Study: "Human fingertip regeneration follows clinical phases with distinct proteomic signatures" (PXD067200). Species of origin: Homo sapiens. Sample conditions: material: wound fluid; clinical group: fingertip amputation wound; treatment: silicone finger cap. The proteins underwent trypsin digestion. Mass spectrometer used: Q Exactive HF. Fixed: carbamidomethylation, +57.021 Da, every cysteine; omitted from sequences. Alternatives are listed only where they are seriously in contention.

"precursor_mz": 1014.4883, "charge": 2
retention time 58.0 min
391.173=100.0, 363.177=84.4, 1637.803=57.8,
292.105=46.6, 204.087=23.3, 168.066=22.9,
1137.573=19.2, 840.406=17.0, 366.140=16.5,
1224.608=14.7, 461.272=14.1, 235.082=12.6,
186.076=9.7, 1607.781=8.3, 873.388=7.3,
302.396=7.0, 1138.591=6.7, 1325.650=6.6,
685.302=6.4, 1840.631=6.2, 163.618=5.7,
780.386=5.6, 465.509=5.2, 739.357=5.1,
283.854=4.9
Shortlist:
  HN[-17.0265]GVPSQTSPTVTYDSNLK - more likely than not
Precursor neutral mass: 2026.962 Da
Matched peaks:
461.272 y4
739.357 y6
840.406 y7
1137.573 y10
1224.608 y11
1325.650 y12
1637.803 y15
235.082 b2
292.105 b3
391.173 b4
685.302 b7-H2O
873.388 b9-H2O
363.177 a4